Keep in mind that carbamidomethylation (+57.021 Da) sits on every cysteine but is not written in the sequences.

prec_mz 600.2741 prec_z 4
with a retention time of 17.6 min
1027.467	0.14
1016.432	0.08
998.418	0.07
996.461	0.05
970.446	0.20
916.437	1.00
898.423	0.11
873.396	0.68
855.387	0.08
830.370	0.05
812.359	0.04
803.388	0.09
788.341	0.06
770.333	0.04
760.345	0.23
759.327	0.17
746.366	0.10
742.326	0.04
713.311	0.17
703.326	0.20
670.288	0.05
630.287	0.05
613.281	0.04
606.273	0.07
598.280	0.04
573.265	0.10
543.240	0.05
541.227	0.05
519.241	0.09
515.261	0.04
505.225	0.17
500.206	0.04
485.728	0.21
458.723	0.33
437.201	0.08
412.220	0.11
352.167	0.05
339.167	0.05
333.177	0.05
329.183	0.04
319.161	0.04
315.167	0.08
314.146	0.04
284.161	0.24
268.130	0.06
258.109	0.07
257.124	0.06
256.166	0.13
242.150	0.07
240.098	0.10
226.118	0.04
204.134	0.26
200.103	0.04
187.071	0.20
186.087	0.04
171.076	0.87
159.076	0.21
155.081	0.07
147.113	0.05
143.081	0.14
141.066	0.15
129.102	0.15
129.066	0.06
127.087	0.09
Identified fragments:
* 147.113 = y1 +K
* 204.134 = y2 +G
* 333.177 = y3 +E
* 519.241 = y5 +GE
* 606.273 = y6 +S
* 703.326 = y7 +P
* 352.167 = y7++
* 760.345 = y8 +G
* 873.396 = y9 +P[+15.9949]
* 437.201 = y9++
* 970.446 = y10 +P
* 485.728 = y10++
* 1027.467 = y11 +G
* 187.071 = b2 +GE
* 573.265 = b6
* 630.287 = b7 +G
* 759.327 = b8 +E
* 1016.432 = b11 +P[+15.9949]GS
* 129.102 = y1-H2O
* 315.167 = y3-H2O
* 855.387 = y9-H2O
* 998.418 = b11-H2O
* 500.206 = b11-NH3++
* 613.281 = b14-H2O++
* 159.076 = a2
* 127.087 = internal GP-CO
* 129.066 = internal GA
* 143.081 = internal P[+15.9949]G-CO
* 155.081 = internal GP
* 171.076 = internal P[+15.9949]G
* 186.087 = internal QG
* 200.103 = internal AQ
* 240.098 = internal P[+15.9949]GS-H2O
* 257.124 = internal GAQ
* 258.109 = internal P[+15.9949]GS
* 268.130 = internal GPP[+15.9949]
* 314.146 = internal GAQG
* 541.227 = internal P[+15.9949]GPSGE
Suggested sequence: GESGNKGEP[+15.9949]GSVGAQGPP[+15.9949]GPSGEEGK
Confidence: 70%

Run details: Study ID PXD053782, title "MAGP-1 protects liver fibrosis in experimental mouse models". Species of origin: Mus musculus. Enzymatic digestion was performed using trypsin. Peptides were fragmented with HCD and the spectra were recorded on LTQ Orbitrap Elite.